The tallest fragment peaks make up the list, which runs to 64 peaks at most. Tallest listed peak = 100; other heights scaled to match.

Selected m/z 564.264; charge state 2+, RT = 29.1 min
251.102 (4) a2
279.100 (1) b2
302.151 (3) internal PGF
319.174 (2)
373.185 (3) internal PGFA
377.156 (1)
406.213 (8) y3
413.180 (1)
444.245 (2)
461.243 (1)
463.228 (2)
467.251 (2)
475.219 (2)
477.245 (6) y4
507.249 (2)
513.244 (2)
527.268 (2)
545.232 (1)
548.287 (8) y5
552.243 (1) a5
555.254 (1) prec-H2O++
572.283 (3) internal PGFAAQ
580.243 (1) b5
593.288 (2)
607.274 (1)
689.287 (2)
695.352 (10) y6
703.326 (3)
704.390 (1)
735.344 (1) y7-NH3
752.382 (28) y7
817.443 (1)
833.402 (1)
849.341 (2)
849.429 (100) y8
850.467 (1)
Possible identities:
1. DYPGFAAQMK: 99%
PTMs: none | Elemental formula: C51H74N12O15S | Matched intensity: 84% | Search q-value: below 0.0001 | Protein's organism: Brucella abortus | Measured neutral mass: 1126.513 Da | Stretches of unproven order: D1-Y2, Q8-K10

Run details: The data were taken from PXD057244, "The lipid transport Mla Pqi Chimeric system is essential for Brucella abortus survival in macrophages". Species: Brucella abortus. Sample conditions: material: cell lysate; extract: Strep-tag affinity pull-down of MpcA (MagStrep XT beads). Peptides were produced with trypsin as the protease. For these measurements the instrument was timsTOF Pro.